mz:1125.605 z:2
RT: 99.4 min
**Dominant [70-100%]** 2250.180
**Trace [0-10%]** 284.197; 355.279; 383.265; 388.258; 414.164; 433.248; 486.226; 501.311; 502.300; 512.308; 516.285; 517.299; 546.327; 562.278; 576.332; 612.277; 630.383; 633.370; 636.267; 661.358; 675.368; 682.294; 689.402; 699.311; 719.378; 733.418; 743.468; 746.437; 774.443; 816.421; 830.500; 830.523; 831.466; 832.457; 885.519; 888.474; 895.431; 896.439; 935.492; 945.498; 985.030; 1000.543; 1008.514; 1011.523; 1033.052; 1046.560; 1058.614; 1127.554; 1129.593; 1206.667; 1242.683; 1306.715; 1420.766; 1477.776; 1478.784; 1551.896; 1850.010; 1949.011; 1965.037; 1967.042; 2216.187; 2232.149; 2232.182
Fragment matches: b5 (612.277), y6 (689.402), b6 (699.311), y8 (885.519), b8 (895.431), y9 (1000.543), b9 (1008.514), y10 (1129.593), y11 (1242.683), y14 (1551.896), y17 (1850.010), y18 (1965.037), parent (2250.180)
Suggested sequence: WVDPNSPVLLEDPVLC[Propionamide]ALAK (prob. 0.99)
Mods: propionamide on C16
Molecular formula: C103H164N24O30S
Share of listed intensity explained: 54%
Cleavages seen: 10 of 19
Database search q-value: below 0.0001
Observed mass: 2249.195 Da
Residues whose order the peaks leave open: W1-V2, P4-N5, P7-V8, P13-V14, L15-K20

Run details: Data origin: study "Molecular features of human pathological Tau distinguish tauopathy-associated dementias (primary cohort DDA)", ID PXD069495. Taxon: Homo sapiens. Sample conditions: material: cerebral cortex; clinical group: chronic traumatic encephalopathy; extract: sarkosyl-insoluble fraction. Cleavage enzyme: trypsin. Spectrometer: timsTOF Pro.